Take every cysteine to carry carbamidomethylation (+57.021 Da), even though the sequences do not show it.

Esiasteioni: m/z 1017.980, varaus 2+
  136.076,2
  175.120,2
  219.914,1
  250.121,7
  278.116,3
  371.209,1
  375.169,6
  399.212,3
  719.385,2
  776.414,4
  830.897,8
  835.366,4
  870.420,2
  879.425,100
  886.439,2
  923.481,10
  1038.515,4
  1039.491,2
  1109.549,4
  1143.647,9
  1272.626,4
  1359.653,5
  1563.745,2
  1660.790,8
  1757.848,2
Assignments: y1 = 175.120 | y6 = 719.385 | y7 = 776.414 | y8 = 923.481 | y9 = 1038.515 | y10 = 1109.549 | y11 = 1272.626 | y12 = 1359.653 | y14 = 1563.745 | y15 = 1660.790 | y15^2 = 830.897 | y16 = 1757.848 | y16^2 = 879.425 | b2 = 278.116 | b3 = 375.169 | y16-H2O^2 = 870.420 | a2 = 250.121 | immonium Y = 136.076
Leading candidate: NYPPGFSYADFGPQFTAR
Confidence in the match: high, 99%
Intensity explained: 89% | Species: Homo sapiens | Stretches of unproven order: N1-Y2, G5-F6, P13-A17

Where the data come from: In terms of species, the sample is from Homo sapiens. Precursors were fragmented using HCD.